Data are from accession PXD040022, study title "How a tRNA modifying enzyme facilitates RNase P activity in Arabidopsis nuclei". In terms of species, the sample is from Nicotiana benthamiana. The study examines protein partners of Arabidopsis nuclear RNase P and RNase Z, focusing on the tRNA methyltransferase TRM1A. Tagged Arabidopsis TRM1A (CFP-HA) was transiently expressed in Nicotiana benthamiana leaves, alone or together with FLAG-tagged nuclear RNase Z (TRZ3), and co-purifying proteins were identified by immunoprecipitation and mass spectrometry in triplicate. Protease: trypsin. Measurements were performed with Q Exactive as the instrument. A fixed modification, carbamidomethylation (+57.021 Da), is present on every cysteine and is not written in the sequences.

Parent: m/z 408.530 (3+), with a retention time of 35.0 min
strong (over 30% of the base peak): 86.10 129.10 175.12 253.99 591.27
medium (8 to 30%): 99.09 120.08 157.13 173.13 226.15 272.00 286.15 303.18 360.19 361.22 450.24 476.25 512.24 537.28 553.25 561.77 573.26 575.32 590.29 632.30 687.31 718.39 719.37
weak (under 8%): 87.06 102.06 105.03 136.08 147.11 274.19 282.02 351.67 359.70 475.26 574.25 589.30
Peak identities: [(175.12, "y1"), (303.18, "y2"), (450.24, "y3"), (120.08, "imm. F"), (553.25, "y9-17^2"), (561.77, "y9^2"), (537.28, "y4"), (573.26, "b5"), (286.15, "y2-17"), (687.31, "b6"), (87.06, "imm. N"), (102.06, "imm. E")]
Candidate: TGREENSFQR
Est. probability: 99%
Formula: C49H78N18O19
Intensity explained: 24%
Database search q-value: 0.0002
Measured neutral mass: 1222.568 Da